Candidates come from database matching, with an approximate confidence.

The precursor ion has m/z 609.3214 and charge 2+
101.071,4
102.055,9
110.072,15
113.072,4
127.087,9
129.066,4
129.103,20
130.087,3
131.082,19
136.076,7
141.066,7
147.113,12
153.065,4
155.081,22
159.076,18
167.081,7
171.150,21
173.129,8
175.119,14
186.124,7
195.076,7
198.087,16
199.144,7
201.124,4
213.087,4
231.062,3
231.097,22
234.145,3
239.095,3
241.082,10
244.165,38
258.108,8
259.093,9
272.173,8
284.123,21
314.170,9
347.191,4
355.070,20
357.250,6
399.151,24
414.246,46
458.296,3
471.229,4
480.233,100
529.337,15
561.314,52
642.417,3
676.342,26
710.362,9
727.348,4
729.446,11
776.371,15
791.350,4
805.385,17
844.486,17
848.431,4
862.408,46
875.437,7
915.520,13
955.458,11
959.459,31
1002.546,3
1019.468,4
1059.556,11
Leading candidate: GTGSADSIATLPK
Chance of being right: 0.99
Formula: C51H88N14O20
Calculated mass: 1216.6299 Da
From protein: DNA excision repair protein ERCC-6-like (ERCC6L, Q2NKX8)
Residues whose order the peaks leave open: G1-T2
Fragment annotation: 129.103 (y1-H2O) | 130.087 (y1-NH3) | 131.082 (a2) | 141.066 (b2-H2O) | 147.113 (y1) | 159.076 (b2) | 198.087 (b3-H2O) | 244.165 (y2) | 357.250 (y3) | 458.296 (y4) | 529.337 (y5) | 642.417 (y6) | 729.446 (y7) | 844.486 (y8) | 915.520 (y9) | 1002.546 (y10) | 1059.556 (y11)
Further peaks fit a co-eluting peptide: EEPGEDFPAAR, 2+, precursor 609.28. Ions: 175.119 (y1) | 259.093 (b2) | 414.246 (y4) | 561.314 (y5) | 676.342 (y6) | 805.385 (y7) | 862.408 (y8) | 959.459 (y9)

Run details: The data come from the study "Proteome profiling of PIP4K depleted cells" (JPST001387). Sample source (organism): Homo sapiens. Sample conditions: strain: U2OS; material: cells. Enzymatic digestion was performed using trypsin. Mass spectrometer used: Q Exactive.